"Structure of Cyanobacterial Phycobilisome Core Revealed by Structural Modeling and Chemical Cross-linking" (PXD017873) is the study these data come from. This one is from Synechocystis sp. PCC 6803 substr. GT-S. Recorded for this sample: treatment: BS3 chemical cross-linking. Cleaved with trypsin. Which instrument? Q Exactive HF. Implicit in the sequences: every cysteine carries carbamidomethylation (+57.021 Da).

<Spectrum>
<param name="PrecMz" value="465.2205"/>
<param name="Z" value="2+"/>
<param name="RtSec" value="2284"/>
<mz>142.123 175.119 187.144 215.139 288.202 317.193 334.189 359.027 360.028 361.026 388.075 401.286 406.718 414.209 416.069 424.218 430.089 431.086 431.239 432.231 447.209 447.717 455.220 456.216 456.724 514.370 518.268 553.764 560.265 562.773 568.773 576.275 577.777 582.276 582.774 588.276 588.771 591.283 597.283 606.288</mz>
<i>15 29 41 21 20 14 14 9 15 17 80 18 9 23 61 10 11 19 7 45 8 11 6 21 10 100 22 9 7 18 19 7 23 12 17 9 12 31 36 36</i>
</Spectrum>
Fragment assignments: 175.119: y1; 288.202: y2; 388.075: a3; 401.286: y3; 416.069: b3; 456.216: prec-H2O^2+; 514.370: y4
Possible identities:
  DM(ox)EIILR, carrying an aluminium ion in place of three protons (+23.958 Da) at an undetermined site	high
Protein: C-phycocyanin beta subunit (cpcB, Q54714); Position in protein: 85-91; Observed mass: 928.426 Da